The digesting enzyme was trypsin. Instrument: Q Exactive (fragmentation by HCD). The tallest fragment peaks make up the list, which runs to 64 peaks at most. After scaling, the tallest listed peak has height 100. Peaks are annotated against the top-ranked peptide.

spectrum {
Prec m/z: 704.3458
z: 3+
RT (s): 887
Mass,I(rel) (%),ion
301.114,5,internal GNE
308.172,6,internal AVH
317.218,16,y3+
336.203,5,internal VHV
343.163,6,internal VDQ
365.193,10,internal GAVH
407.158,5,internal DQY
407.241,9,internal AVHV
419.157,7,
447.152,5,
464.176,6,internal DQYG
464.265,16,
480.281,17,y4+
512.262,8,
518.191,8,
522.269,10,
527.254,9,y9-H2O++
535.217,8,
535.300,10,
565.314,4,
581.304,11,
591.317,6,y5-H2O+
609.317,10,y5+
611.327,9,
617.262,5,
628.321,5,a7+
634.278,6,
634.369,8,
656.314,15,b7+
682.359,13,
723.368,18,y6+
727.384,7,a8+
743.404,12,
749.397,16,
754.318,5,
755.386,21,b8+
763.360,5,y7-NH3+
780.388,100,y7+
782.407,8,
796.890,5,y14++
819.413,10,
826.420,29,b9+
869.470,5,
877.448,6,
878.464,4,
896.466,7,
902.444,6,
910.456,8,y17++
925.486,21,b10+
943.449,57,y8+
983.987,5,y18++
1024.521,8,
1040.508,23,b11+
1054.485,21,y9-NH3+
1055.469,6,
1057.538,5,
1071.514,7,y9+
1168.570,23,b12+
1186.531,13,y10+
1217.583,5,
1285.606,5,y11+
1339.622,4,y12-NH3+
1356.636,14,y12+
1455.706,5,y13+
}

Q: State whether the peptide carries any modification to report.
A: No, nothing to report.

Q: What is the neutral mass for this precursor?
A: With 1.00728 as the proton mass, (m/z − 1.00728) × 3 = 2110.016 Da.

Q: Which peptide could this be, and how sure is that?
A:
#1 GSFGAVHVAVDQYGNEYAVK | confident, 99%